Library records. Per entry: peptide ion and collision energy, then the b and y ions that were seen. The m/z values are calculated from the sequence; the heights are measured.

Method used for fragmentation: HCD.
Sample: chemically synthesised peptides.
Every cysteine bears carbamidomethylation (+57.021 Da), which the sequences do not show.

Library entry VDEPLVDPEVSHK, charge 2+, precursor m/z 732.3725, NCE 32
147.113; 3 = y1
215.103; 34 = b2
284.172; 10 = y2
344.145; 8 = b3
348.687; 3 = y6²⁺
371.204; 18 = y3
406.201; 1 = y7²⁺
441.198; 7 = b4
455.735; 1 = y8²⁺
470.272; 10 = y4
512.277; 2 = y9²⁺
554.282; 8 = b5
560.803; 33 = y10²⁺
599.315; 2 = y5
653.350; 2 = b6
696.367; 100 = y6
768.377; 1 = b7
811.394; 43 = y7
910.463; 32 = y8
1023.547; 15 = y9
1120.600; 29 = y10
1249.642; 2 = y11
1364.669; 2 = y12

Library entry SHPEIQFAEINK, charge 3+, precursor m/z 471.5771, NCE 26
147.113; 5 = y1
187.624; 1 = y3²⁺
225.098; 30 = b2
226.100; 3 = b4²⁺
252.145; 1 = y4²⁺
261.156; 29 = y2
282.642; 3 = b5²⁺
287.663; 6 = y5²⁺
322.151; 2 = b3
346.672; 21 = b6²⁺
361.198; 11 = y6²⁺
374.240; 29 = y3
420.206; 6 = b7²⁺
425.227; 2 = y7²⁺
451.194; 72 = b4
455.725; 2 = b8²⁺
481.769; 1 = y8²⁺
503.282; 55 = y4
520.246; 1 = b9²⁺
564.278; 87 = b5
574.320; 91 = y5
594.817; 5 = y10²⁺
692.336; 63 = b6
721.388; 100 = y6
839.405; 14 = b7
849.446; 5 = y7
910.442; 2 = b8
962.531; 1 = y8
1039.484; 2 = b9

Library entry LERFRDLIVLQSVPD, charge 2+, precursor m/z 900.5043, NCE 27
231.098; 29 = y2
399.235; 5 = b3
628.380; 6 = b10²⁺
692.409; 17 = b11²⁺
735.925; 30 = b12²⁺
779.441; 10 = y13²⁺
785.459; 100 = b13²⁺
817.432; 21 = b6
833.986; 12 = b14²⁺

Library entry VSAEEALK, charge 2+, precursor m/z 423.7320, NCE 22
147.113; 24 = y1
187.108; 47 = b2
258.145; 2 = b3
260.197; 4 = y2
330.682; 3 = y6²⁺
374.198; 8 = y7²⁺
460.277; 6 = y4
589.319; 11 = y5
660.356; 93 = y6
700.351; 3 = b7
747.388; 100 = y7

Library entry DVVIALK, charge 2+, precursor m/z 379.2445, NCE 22
147.113; 4 = y1
215.103; 28 = b2
260.197; 5 = y2
272.197; 2 = y5²⁺
314.171; 6 = b3
321.731; 1 = y6²⁺
331.234; 11 = y3
427.255; 1 = b4
444.318; 27 = y4
498.292; 2 = b5
543.386; 100 = y5
642.455; 2 = y6